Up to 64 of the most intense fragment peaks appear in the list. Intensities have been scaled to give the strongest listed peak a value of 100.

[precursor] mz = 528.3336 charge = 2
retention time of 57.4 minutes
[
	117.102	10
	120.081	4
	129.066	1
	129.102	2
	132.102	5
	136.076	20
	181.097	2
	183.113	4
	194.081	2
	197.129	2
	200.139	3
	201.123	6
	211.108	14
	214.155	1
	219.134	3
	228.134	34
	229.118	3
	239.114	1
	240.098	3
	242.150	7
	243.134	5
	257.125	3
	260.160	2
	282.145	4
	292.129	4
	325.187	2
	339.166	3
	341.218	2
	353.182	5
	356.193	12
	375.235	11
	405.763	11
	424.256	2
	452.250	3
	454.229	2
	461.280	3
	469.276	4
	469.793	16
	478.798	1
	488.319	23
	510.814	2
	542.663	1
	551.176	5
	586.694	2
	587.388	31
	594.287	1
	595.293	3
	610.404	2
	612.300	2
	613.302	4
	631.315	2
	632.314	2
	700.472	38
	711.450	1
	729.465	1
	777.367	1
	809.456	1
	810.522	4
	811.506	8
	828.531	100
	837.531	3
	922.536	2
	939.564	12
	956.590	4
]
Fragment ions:
y2: 219.134
y3: 375.235
y4: 488.319
y5: 587.388
y6: 700.472
y7: 828.531
y8: 956.590
y8^2: 478.798
b2: 228.134
b3: 356.193
b4: 469.276
b7: 837.531
b8^2: 469.793
y2-H2O: 201.123
y7-H2O: 810.522
y7-NH3: 811.506
y7-H2O^2: 405.763
y8-NH3: 939.564
b2-NH3: 211.108
b3-NH3: 339.166
b4-NH3: 452.250
b8-NH3^2: 461.280
a2: 200.139
int. QL-CO: 214.155
int. QL: 242.150
int. QQ: 257.125
int. QLV: 341.218
Leading candidate: VQQLVLRTV
Estimated confidence: very strong, 99%
Monoisotopic mass: 1054.6499 Da; Error: +2.6 ppm; Intensity explained: 76%; Bond coverage: 8 of 8; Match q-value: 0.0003; From protein: Torsin-3A (TOR3A, Q9H497); Protein positions: 140-148; Protein's organism: Homo sapiens; Neutral mass: 1054.653 Da; Residues the ladder does not order: none

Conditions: Species of origin: Homo sapiens. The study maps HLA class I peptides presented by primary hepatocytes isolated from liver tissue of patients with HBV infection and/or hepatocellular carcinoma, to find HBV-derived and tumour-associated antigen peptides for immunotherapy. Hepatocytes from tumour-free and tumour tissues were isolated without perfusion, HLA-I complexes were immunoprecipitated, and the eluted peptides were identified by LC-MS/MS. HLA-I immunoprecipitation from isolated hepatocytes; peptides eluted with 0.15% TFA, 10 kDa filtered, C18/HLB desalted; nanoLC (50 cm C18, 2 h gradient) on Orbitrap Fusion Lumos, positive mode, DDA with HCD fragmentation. Sample details: extract: HLA-I bound peptides (immunoprecipitation). Undigested sample; no protease applied. These are HCD spectra acquired on Orbitrap Fusion Lumos.